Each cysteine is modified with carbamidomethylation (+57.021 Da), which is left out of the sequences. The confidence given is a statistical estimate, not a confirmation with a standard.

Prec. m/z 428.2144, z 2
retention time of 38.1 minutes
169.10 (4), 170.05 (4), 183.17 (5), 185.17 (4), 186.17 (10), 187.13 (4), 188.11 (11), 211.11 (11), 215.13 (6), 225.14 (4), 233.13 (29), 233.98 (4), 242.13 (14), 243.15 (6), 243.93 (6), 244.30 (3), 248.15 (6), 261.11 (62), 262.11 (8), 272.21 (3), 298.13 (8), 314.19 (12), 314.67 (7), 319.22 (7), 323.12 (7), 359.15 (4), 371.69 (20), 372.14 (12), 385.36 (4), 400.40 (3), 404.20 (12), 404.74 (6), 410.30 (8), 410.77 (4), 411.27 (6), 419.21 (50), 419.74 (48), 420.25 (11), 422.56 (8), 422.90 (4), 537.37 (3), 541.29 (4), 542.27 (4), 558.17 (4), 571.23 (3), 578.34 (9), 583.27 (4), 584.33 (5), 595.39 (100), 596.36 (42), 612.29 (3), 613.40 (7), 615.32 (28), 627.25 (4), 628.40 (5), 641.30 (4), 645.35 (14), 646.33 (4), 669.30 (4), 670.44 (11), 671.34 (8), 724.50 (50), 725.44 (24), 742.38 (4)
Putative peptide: MEYLATK (prob. 80%) or anything else (prob. 20%)
Matched peaks: 233.13 (a2) | 248.15 (y2) | 261.11 (b2) | 319.22 (y3) | 419.21 (p-H2O²⁺) | 537.37 (b4) | 578.34 (y5-NH3) | 595.39 (y5) | 596.36 (y5 isotope) | 724.50 (y6) | 725.44 (y6 isotope)

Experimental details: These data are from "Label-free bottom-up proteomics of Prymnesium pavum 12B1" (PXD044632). The biological material was derived from Prymnesium parvum. Sample details: strain: 12B1; material: lyophilized cell pellet; extract: tryptic peptides (urea/SDS lysate). Cleavage enzyme: trypsin. Spectra from Orbitrap Fusion, fragmentation method CID. Fragment m/z values are accurate only to about 0.5.